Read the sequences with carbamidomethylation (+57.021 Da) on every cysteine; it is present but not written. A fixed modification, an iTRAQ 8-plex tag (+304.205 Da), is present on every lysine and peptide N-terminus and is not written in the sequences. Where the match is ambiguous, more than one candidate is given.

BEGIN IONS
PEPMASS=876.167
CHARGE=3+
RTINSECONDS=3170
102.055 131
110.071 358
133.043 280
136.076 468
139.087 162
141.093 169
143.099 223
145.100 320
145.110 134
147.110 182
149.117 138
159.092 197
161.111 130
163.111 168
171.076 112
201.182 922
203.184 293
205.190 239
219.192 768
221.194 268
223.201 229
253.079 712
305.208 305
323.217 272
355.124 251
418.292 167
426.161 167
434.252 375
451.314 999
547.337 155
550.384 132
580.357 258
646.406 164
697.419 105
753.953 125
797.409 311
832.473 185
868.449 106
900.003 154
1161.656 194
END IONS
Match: ELVADKELYEFMVK (confidence 99%)
Mods: only the fixed ones
Monoisotopic mass: 2625.4856 Da
Share of listed intensity explained: 27%
Bond coverage: 9 of 13
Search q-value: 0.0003
Protein match: Choline transporter-like protein (C7M84_001388, A0A3R7PX50)
Residues: 647-660
Measured neutral mass: 2625.479 Da
Residues the ladder does not order: A4-D5, K6-E7, Y9-E10, F11-M12
Identified fragments: {"451.31": "y(1)", "136.08": "Imm-Y", "434.25": "b(1)", "832.47": "b(5)", "646.41": "b(3)", "547.34": "b(2)", "900.00": "b(10)^2", "550.38": "y(2)", "102.06": "Imm-E", "753.95": "b(8)^2", "697.42": "b(7)^2"}

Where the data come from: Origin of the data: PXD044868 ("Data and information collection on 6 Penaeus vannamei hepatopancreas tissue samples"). organism=Penaeus vannamei. Sample conditions: material: hepatopancreas; treatment: white spot syndrome virus infection; time: 12 h post infection. The proteins were cleaved with trypsin. The instrument was Q Exactive HF.